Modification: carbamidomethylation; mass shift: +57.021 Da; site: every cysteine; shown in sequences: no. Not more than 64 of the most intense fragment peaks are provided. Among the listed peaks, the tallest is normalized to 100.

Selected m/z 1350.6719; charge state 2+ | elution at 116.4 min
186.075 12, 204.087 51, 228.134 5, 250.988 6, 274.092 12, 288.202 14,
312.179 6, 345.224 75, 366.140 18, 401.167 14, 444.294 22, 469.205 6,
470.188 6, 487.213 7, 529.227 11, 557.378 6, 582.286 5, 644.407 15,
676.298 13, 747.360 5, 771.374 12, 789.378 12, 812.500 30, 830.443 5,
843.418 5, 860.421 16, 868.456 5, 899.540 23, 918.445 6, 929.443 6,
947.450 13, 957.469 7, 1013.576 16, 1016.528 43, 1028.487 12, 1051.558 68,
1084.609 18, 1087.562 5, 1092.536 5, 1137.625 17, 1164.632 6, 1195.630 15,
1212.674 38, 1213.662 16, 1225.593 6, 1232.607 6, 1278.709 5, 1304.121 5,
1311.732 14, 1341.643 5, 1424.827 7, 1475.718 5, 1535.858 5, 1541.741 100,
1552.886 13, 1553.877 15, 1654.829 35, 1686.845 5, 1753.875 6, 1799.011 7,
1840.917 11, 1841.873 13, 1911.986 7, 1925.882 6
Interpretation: DADVQFLASVLPPDTDPAFFEHLR
Conf.: fairly confident, 90%
Close rivals: -
PTMs: none; Formula: C124H182N30O38; Calculated monoisotopic mass: 2699.3231 Da; Share of listed intensity explained: 33%; Cleavages seen: 11 of 23; Species: Homo sapiens; Precursor neutral mass: 2699.329 Da; Stretches of unproven order: D1-V4, P12-D14, T15-D16, P17-H22, L23-R24
Ion assignments:
186.075 12 (none), 204.087 51 (none), 228.134 5 (none), 250.988 6 (none), 274.092 12 (none), 288.202 14 (y2),
312.179 6 (none), 345.224 75 (none), 366.140 18 (none), 401.167 14 (b4), 444.294 22 (none), 469.205 6 (none),
470.188 6 (none), 487.213 7 (none), 529.227 11 (b5), 557.378 6 (none), 582.286 5 (none), 644.407 15 (none),
676.298 13 (b6), 747.360 5 (none), 771.374 12 (y13++), 789.378 12 (b7), 812.500 30 (none), 830.443 5 (y6-H2O),
843.418 5 (none), 860.421 16 (b8), 868.456 5 (y15-H2O++), 899.540 23 (none), 918.445 6 (none), 929.443 6 (b9-H2O),
947.450 13 (b9), 957.469 7 (none), 1013.576 16 (none), 1016.528 43 (y8), 1028.487 12 (none), 1051.558 68 (none),
1084.609 18 (none), 1087.562 5 (none), 1092.536 5 (none), 1137.625 17 (none), 1164.632 6 (none), 1195.630 15 (none),
1212.674 38 (none), 1213.662 16 (none), 1225.593 6 (none), 1232.607 6 (y10), 1278.709 5 (none), 1304.121 5 (none),
1311.732 14 (none), 1341.643 5 (none), 1424.827 7 (none), 1475.718 5 (none), 1535.858 5 (none), 1541.741 100 (y13),
1552.886 13 (none), 1553.877 15 (none), 1654.829 35 (y14), 1686.845 5 (none), 1753.875 6 (y15), 1799.011 7 (none),
1840.917 11 (y16), 1841.873 13 (none), 1911.986 7 (y17), 1925.882 6 (none)

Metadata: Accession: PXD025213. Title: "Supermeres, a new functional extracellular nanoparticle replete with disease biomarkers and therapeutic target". The sample analysed here came from Homo sapiens. Peptides were produced with trypsin as the protease. Spectra were recorded on Q Exactive Plus using HCD fragmentation.